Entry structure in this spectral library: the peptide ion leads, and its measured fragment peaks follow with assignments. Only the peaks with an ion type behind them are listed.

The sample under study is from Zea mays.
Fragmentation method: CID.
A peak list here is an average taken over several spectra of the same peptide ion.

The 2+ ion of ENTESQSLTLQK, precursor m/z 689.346
244.087 133 b2
327.124 172 b3-H2O
388.250 151 y3
456.163 176 b4-H2O
474.178 114 b4
489.295 427 y4
543.198 136 b5-H2O
558.790 147 y10-H2O++
602.375 202 y5
671.255 115 b6-H2O
680.332 215 p-H2O++
758.284 157 b7-H2O
800.442 134 y7-NH3
817.465 407 y7
887.476 140 y8-NH3
904.496 999 y8
1033.537 317 y9
1134.587 289 y10
How sure: near certain

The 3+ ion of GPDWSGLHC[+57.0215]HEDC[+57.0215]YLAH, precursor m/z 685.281
270.102 271 b3
633.916 112 y15+++
663.281 206 y5
666.262 248 y16+++
671.252 312 y10++
679.271 230 p-H2O+++
756.298 662 y12++
778.312 120 y6
790.812 218 y13-H2O++
799.817 999 y13++
850.366 145 b8
857.810 248 b14++
892.856 525 y14++
907.345 222 y7
914.353 241 b15++
949.877 142 b16++
950.365 800 y15++
How sure: near certain